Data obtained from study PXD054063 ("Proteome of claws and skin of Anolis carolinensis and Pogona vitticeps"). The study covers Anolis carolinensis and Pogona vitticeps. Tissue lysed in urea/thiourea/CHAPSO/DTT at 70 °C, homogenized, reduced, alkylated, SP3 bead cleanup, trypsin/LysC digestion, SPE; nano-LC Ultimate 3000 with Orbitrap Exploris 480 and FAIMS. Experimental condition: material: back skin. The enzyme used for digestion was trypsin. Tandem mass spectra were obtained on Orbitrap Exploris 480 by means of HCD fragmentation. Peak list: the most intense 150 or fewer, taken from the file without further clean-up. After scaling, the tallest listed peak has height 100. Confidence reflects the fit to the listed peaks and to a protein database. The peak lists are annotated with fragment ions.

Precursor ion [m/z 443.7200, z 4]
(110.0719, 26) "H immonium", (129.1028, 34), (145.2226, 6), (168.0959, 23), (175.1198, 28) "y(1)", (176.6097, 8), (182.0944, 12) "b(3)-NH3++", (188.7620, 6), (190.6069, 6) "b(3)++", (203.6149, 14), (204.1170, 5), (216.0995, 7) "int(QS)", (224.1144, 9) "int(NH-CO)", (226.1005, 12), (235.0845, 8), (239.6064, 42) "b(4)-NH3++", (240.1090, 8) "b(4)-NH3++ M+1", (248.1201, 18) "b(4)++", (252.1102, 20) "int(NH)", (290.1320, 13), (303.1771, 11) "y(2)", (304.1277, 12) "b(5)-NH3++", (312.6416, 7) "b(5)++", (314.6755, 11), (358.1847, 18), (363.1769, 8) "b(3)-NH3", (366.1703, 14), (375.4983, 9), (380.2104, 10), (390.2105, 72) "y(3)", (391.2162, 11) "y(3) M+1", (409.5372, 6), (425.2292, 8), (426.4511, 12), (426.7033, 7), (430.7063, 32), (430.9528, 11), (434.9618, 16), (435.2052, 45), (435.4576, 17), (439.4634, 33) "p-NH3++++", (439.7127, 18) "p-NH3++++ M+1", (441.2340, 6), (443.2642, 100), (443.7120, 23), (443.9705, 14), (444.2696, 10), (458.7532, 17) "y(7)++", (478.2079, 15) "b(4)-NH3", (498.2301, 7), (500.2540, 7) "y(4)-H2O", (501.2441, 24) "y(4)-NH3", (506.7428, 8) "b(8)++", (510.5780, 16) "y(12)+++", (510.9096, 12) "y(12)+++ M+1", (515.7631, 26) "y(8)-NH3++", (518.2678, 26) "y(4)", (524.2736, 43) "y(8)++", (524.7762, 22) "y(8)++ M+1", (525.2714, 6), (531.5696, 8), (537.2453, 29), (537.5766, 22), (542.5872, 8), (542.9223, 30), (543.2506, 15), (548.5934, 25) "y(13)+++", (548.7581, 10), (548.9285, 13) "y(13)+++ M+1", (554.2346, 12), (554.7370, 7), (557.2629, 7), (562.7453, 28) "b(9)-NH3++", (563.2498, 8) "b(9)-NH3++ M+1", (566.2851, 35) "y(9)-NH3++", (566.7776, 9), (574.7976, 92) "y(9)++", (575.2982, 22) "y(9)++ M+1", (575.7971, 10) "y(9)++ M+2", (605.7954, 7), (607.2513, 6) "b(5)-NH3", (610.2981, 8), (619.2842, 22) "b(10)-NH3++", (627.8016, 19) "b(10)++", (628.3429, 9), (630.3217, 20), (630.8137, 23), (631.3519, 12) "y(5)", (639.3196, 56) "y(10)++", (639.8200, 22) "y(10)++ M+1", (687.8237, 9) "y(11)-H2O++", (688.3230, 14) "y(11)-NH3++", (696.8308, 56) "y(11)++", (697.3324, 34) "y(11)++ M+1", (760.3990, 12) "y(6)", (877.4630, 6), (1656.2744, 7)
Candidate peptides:
#1 KNHDETMRELQSQR: 99%
Mods: none | Elemental formula: C70H118N26O26S | Mass error: +4.4 ppm | Backbone bonds with an ion: 13 of 13 | From protein: Keratin, type I cytoskeletal 15-like (LOC110074853, A0ABM5GRS4) | Location: 298-311 | Observed mass: 1770.851 Da | Residues whose order the peaks leave open: none